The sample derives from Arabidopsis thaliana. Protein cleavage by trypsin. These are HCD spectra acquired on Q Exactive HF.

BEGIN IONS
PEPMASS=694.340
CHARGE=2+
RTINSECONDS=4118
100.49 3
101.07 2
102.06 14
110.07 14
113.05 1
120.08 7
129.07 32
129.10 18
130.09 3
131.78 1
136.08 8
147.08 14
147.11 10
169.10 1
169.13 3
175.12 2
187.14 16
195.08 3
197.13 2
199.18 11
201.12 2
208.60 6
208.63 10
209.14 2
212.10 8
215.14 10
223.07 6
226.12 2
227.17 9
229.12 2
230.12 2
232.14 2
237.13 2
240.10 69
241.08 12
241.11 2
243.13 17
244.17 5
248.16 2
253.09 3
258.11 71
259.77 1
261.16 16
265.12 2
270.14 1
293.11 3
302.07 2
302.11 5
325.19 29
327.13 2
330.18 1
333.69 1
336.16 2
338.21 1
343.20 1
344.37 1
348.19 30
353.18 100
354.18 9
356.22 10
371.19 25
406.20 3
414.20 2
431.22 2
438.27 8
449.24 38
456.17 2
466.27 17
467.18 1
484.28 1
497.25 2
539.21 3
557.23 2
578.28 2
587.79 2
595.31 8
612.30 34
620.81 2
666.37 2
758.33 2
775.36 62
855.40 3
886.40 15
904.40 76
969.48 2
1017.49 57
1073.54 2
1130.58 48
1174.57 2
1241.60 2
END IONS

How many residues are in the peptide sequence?
11 residues long.

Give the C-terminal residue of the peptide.
Lysine (K).

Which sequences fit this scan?
EQLLEYYTSNK (0.99)

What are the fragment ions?
y1	147.11
y2	261.16
y3	348.19
y4	449.24
y5	612.30
y6	775.36
y7	904.40
y8	1017.49
y9	1130.58
b2	258.11
b3	371.19
b4	484.28
y1-H2O	129.10
y1-NH3	130.09
y3-H2O	330.18
y4-H2O	431.22
y6-NH3	758.33
y7-H2O	886.40
y10-NH3	1241.60
y10-H2O++	620.81
b2-H2O	240.10
b2-NH3	241.08
b3-H2O	353.18
b4-H2O	466.27
b5-H2O	595.31
a1	102.06
a2	230.12
a3	343.20
int(LL-CO)	199.18
int(LE-CO)	215.14
int(LL)	227.17
int(LE)	243.13
int(YT)	265.12
int(EY)	293.11
int(YY)	327.13
int(LLE-H2O)	338.21
int(LLE)	356.22
int(LEY)	406.20
int(EYYT)	557.23
immonium Q	101.07
immonium Y	136.08

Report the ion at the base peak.
m/z 353.18 represents b3-H2O, namely the first 3 residues (EQL), charge 1+ after loss of water.

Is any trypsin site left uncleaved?
No missed cleavages.

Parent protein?
Ubiquitin carboxyl-terminal hydrolase 3 (UBP3, O24454), residues 49 to 59.

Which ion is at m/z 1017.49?
mz=1017.49; ion=y8; description=the last 8 residues (LEYYTSNK), charge 1+